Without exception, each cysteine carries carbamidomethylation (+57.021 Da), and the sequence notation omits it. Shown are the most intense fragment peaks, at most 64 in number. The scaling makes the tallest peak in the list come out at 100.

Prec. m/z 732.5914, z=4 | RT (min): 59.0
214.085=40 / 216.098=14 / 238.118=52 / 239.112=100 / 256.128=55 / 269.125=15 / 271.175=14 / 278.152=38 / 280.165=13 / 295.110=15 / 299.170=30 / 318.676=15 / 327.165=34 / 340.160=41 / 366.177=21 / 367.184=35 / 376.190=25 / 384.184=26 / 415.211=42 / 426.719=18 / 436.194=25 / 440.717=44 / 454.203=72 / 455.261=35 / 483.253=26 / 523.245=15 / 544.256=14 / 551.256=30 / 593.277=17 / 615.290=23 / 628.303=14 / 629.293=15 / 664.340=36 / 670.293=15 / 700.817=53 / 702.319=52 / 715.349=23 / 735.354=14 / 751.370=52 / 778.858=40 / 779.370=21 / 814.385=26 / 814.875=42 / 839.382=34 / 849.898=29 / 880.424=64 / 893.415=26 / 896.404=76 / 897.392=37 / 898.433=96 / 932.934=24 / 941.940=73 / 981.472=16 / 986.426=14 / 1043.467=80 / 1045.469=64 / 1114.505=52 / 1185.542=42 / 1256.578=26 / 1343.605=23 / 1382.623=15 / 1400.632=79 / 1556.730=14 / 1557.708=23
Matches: {"THTNPLSFM(ox)PSAAGVGSAAAFGHSAEHMK": 0.99}
Modified residues: oxidation on M9 | Calculated mass: 2926.3490 Da | Intensity explained: 83% | Bonds covered: 25 of 28 | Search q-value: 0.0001 | Protein match: 2-oxoglutarate:ferredoxin oxidoreductase delta subunit (forD, A0A0K2G932) | Residues: 225-253 | Species: Nitrospira moscoviensis
What each peak is: TN internal (216.098), PSA-H2O internal (238.118), b2 (239.112), PSA internal (256.128), y2 (278.152), FM(ox) internal (295.110), AAGV internal (299.170), PSAA internal (327.165), b3 (340.160), b7-H2O++ (367.184), b7++ (376.190), PSAAG internal (384.184), y3 (415.211), b4-H2O (436.194), b8-H2O++ (440.717), b4 (454.203), PSAAGV internal (483.253), b9++ (523.245), y4 (544.256), b5 (551.256), y11++ (593.277), y5 (615.290), y20+++ (628.303), b6 (664.340), y14++ (700.817), y6 (702.319), b7 (751.370), y16++ (778.858), y17++ (814.385), y7 (839.382), y18++ (849.898), b8-H2O (880.424), y19++ (893.415), y8 (896.404), b8 (898.433), y20-H2O++ (932.934), y20++ (941.940), b9-CH4SO (981.472), y9 (1043.467), b9 (1045.469), y10 (1114.505), y11 (1185.542), y12 (1256.578), y13 (1343.605), y14-H2O (1382.623), y14 (1400.632), y16 (1556.730)

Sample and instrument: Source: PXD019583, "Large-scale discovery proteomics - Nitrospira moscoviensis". The sample under study is from Nitrospira moscoviensis. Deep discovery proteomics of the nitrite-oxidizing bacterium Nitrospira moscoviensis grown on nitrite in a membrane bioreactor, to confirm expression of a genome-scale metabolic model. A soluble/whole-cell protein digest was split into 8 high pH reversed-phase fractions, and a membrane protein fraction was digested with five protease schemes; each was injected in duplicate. Recorded for this sample: run type: fraction series; strain: M-1; genome: NZ_CP011801.1; material: cells; medium: NOB mineral salts medium with nitrite; setting: membrane bioreactor, steady state; extract: soluble protein fraction, high pH reversed-phase fractionated; fraction: high pH fraction 7. The protease here was trypsin. Spectra from Q Exactive.